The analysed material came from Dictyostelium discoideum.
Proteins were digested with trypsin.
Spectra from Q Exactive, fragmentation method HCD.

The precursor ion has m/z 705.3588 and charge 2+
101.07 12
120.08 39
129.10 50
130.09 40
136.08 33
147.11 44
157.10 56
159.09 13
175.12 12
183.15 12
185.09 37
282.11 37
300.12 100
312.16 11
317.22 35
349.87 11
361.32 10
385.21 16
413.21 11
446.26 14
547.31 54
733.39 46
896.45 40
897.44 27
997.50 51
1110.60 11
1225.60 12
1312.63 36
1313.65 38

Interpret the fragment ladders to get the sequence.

The precursor sits at m/z 705.3588 with charge 2+, so the neutral mass is 1408.703 Da.

y-ion series, C-terminus onward, starting at 19.018 (water plus a proton):
y1 147.11: +128.09 = K
y3 317.22: +170.11 = maybe A + V, or G + L/I; order not shown
y4 446.26: +129.04 = E
y5 547.31: +101.05 = T
y6 733.39: +186.08 = W
y7 896.45: +163.06 = Y
y8 997.50: +101.05 = T
y10 1225.60: +228.10 = maybe D + L/I, or E + V, or M + P, or N + N; order not shown
y11 1312.63: +87.03 = S
From the final y ion to the full peptide (MH+): 97.08 = P

b series read N-terminus first; origin at a proton (1.007):
b2 185.09: +184.08 = maybe P + S; order not shown
b3 300.12: +115.03 = D
b4 413.21: +113.09 = L/I

Result: PSDLTYWTE[gap 170.11]K, incomplete where a mass is shown. Leu and Ile weigh the same, so both are written L.

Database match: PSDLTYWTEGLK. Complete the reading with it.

GL accounts for the 170.11 gap (calc. 170.106).
Calculated mass 1408.687 Da; observed 1408.703 Da.

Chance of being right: 0.99
Peak assignments: 129.10: y(1)-H2O+ | 130.09: y(1)-NH3+ | 136.08: imm. Y | 147.11: y(1)+ | 157.10: a(2)+ | 159.09: imm. W | 185.09: b(2)+ | 282.11: b(3)-H2O+ | 300.12: b(3)+ | 317.22: y(3)+ | 385.21: a(4)+ | 413.21: b(4)+ | 446.26: y(4)+ | 547.31: y(5)+ | 733.39: y(6)+ | 896.45: y(7)+ | 997.50: y(8)+ | 1225.60: y(10)+ | 1312.63: y(11)+